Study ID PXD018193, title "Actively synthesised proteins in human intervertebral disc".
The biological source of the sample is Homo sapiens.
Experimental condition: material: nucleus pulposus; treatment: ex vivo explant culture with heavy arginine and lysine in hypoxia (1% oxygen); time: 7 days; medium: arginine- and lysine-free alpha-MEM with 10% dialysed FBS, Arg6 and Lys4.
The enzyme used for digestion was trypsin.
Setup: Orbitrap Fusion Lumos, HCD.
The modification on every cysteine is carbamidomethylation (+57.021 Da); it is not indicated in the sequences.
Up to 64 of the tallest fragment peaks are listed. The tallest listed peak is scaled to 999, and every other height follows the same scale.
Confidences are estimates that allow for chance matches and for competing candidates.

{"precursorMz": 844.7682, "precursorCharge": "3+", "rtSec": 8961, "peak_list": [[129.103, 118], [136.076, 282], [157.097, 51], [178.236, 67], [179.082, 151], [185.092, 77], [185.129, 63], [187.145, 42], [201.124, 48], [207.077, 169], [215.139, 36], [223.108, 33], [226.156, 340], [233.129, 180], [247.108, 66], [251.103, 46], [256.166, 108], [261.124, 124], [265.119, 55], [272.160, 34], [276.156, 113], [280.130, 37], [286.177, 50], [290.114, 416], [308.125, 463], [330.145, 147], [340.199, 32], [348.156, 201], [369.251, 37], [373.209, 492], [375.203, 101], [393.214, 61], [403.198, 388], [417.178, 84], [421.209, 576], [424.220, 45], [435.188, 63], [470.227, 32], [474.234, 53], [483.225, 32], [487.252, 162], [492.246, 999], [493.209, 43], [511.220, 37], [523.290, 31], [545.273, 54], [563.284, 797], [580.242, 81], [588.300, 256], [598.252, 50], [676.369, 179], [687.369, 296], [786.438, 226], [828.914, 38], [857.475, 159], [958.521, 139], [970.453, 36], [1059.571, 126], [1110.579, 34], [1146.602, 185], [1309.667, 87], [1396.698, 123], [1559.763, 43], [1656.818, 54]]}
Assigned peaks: 136.08 immonium Y | 157.10 int. SP-CO | 179.08 a1 | 185.09 int. SP | 185.13 int. IA | 187.15 int. TI-CO | 201.12 int. LS | 207.08 b1 | 215.14 int. TI | 223.11 int. YS-CO | 226.16 int. PK | 233.13 int. PY-CO | 251.10 int. YS | 256.17 int. IAA | 261.12 int. PY | 272.16 int. TAV | 276.16 y2 | 280.13 a2 | 286.18 int. TIA | 290.11 b2-H2O | 308.13 b2 | 330.15 int. SPY-H2O | 340.20 int. NPK | 348.16 int. SPY | 369.25 int. IAAL | 373.21 y3 | 393.21 a3 | 403.20 b3-H2O | 421.21 b3 | 435.19 int. SPYS | 470.23 y4-NH3 | 474.23 b4-H2O | 487.25 y4 | 492.25 b4 | 511.22 int. PYSY | 545.27 b5-H2O | 563.28 b5 | 588.30 y5 | 598.25 int. PYSYS | 676.37 b6 | 687.37 y6 | 786.44 y7 | 828.91 y15++ | 857.48 y8 | 958.52 y9 | 1059.57 y10 | 1146.60 y11 | 1309.67 y12 | 1396.70 y13 | 1559.76 y14 | 1656.82 y15
Interpretation: (carb)-YTIAALLSPYSYSTTAVVTNPKE 90%
Chemical formula: C115H178N26O38 | Theoretical neutral mass: 2531.2795 Da | Mass error: +1.3 ppm | Matched intensity: 92% | Cleavages seen: 20 of 22 | Source protein: Transthyretin (TTR, P02766) | Residues the ladder does not order: L7-S8, K22-E23